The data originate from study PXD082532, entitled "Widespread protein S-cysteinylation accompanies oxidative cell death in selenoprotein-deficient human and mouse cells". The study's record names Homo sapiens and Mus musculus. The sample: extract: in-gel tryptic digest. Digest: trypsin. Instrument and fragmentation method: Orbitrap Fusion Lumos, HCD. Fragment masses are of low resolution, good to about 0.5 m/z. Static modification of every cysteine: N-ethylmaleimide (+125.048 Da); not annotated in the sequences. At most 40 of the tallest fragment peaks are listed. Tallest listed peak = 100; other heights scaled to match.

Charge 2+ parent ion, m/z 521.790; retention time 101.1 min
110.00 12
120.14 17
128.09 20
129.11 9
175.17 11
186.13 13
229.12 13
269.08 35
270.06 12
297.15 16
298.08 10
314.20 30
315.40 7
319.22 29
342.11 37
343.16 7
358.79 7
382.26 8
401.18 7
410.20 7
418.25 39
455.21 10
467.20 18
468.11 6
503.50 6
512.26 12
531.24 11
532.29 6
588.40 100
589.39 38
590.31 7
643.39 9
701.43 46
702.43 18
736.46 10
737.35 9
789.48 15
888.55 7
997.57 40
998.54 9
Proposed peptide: CLLGIVGSR [99%]
Modifications: only the fixed ones
Theoretical neutral mass: 1041.5641 Da
Matched intensity: 54%
Bonds covered: 6 of 8
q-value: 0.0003
Residues whose order the peaks leave open: C1-L2, G7-S8
Annotation:
y(1) 175.17
y(3) 319.22
y(4) 418.25
y(5) 531.24
y(6) 588.40
y(7) 701.43
b(2) 342.11
b(3) 455.21
b(4) 512.26
y(4)-NH3 401.18
a(2) 314.20
y(6) isotope 589.39
y(7) isotope 702.43